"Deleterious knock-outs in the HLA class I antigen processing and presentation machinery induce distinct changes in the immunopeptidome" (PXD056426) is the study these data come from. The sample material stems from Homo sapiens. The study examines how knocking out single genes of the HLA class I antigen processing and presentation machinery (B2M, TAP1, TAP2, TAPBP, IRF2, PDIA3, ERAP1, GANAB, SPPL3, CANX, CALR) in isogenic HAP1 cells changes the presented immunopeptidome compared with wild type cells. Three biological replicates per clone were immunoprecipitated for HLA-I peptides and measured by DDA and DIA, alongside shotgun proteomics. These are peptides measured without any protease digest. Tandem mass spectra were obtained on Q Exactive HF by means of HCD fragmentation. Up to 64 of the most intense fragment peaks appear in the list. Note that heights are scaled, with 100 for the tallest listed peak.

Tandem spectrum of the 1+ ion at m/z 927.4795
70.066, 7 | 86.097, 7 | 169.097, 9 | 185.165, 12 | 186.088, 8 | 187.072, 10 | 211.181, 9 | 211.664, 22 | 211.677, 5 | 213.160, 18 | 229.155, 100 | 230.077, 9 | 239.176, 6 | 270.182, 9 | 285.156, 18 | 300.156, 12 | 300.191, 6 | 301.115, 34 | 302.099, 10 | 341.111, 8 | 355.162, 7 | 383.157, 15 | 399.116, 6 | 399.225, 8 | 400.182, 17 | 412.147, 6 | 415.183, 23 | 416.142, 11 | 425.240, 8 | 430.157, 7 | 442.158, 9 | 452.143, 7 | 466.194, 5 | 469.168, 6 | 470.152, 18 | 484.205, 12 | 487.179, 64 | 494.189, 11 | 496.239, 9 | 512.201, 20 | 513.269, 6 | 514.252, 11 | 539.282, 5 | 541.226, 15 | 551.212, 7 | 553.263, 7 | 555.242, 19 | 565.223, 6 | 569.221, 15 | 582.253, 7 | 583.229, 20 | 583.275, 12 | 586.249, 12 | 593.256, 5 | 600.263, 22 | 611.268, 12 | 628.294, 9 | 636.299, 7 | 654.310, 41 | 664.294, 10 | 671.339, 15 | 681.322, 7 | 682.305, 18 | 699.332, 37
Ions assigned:
- 70.066: immonium P
- 86.097: immonium L/I
- 185.165: a2
- 213.160: b2
- 229.155: y2
- 270.182: b3
- 300.156: internal-LGE
- 300.191: y3
- 301.115: internal-DNA
- 302.099: internal-GED
- 399.225: b4
- 415.183: internal-LGED
- 416.142: internal-GEDN
- 430.157: internal-EDNA
- 496.239: b5-H2O
- 514.252: b5
- 611.268: b6-NH3
- 628.294: b6
- 671.339: a7
- 681.322: b7-H2O
- 682.305: b7-NH3
- 699.332: b7
Proposed peptides:
  VLGEDNAPL (99%)
Modifications: none
Share of listed intensity explained: 42%
Cleavages seen: 6 of 8
Protein: KiSS-1 receptor (KISS1R, Q969F8)
Protein positions: 390-398
Order taken from the database: V1-L2, P8-L9